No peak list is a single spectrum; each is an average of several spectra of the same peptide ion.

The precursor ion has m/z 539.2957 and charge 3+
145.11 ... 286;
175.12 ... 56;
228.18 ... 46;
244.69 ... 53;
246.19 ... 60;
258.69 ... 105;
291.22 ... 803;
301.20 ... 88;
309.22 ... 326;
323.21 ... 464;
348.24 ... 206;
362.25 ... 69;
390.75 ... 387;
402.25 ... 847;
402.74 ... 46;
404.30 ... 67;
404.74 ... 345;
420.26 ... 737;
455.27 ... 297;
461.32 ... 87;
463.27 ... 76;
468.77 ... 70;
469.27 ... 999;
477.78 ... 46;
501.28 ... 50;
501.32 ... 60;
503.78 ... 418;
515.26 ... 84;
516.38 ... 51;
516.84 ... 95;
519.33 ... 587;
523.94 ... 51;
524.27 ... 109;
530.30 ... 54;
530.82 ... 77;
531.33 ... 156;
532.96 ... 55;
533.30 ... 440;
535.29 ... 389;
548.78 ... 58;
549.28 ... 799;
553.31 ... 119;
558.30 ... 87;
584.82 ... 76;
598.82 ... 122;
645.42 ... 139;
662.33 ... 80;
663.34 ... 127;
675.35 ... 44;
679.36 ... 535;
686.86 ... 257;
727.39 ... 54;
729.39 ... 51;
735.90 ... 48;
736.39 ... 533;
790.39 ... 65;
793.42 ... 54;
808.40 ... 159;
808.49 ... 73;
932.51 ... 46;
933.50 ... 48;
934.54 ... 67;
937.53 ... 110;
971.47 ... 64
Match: (+144.10)-VK(+144.10)EYEC(+57.02)VEK(+144.10)
Est. probability: 0.99
Could also be: none close
PTMs: an iTRAQ 4-plex tag on the N-terminus, an iTRAQ 4-plex tag on K2, carbamidomethylation on C6 and an iTRAQ 4-plex tag on K9
Elemental formula: C63[13C]9H118N15[15N]3O21S
Monoisotopic mass: 1614.8653 Da
Assigned peaks: {"y1": 291.22, "y2": 420.26, "y3": 519.33, "y4": 679.36, "y5": 808.40, "y6": 971.47, "y8^2": 686.86, "b2": 516.38, "b2^2": 258.69, "b3": 645.42, "b3^2": 323.21, "b4": 808.49, "b4^2": 404.74, "b5": 937.53, "b5^2": 469.27, "b6^2": 549.28, "b7^2": 598.82, "b8^2": 663.34, "y2-18": 402.25, "y3-18": 501.32, "y4-17": 662.33, "y5-18": 790.39, "precursor-18^3": 533.30, "cleaved tag": 145.11}

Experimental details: The sample originates from Plasmodium falciparum. Fragmentation used: HCD.